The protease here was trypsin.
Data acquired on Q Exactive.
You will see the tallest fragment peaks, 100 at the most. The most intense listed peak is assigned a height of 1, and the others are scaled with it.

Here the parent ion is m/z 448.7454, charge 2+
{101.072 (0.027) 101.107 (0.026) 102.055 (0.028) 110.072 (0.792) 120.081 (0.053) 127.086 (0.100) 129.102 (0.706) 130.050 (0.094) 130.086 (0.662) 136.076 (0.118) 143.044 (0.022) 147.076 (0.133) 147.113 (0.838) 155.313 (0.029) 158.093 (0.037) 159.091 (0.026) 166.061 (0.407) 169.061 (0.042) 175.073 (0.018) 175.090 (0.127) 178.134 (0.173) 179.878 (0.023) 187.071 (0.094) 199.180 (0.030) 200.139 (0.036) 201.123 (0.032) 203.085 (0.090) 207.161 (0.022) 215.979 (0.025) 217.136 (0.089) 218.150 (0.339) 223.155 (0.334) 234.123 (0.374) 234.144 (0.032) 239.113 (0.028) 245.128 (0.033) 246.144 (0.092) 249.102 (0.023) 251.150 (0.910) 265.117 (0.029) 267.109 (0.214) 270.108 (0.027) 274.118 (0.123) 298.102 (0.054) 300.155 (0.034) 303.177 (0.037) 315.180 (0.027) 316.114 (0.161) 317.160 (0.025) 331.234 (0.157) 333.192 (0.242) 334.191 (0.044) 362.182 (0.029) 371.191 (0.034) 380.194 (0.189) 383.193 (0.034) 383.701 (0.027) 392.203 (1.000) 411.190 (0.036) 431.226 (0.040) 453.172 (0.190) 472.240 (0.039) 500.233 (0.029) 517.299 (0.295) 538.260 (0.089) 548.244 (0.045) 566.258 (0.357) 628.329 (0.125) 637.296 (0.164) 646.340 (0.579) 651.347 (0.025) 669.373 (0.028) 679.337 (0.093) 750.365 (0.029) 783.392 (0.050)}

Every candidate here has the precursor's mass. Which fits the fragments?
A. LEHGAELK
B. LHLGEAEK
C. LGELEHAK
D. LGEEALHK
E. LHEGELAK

The answer is E, LHEGELAK. Matched b and y ions by option: 7 for A, 6 for B, 7 for C, 6 for D and 11 for E.

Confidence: near certain, 99%
Marked peaks: 392.203: y7++ | 251.150: b2+ | 147.113: y1+ | 110.072: Imm-H | 129.102: y1-H2O+ | 130.086: y1-NH3+ | 646.340: y6+ | 566.258: b5+ | 218.150: y2+ | 223.155: a2+ | 517.299: y5+ | 267.109: int. HE | 453.172: int. HEGE | 380.194: b3+ | 316.114: int. EGE | 331.234: y3+ | 628.329: y6-H2O+ | 187.071: int. EG | 679.337: b6+ | 538.260: a5+ | 298.102: int. EGE-H2O | 783.392: y7+ | 548.244: b5-H2O+ | 169.061: int. EG-H2O | 200.139: y2-H2O+ | 371.191: int. GELA | 383.193: y7-H2O++ | 300.155: int. GEL | 201.123: y2-NH3+ | 362.182: b3-H2O+ | 239.113: int. HE-CO | 102.055: Imm-E | 101.107: Imm-K | 651.347: a6+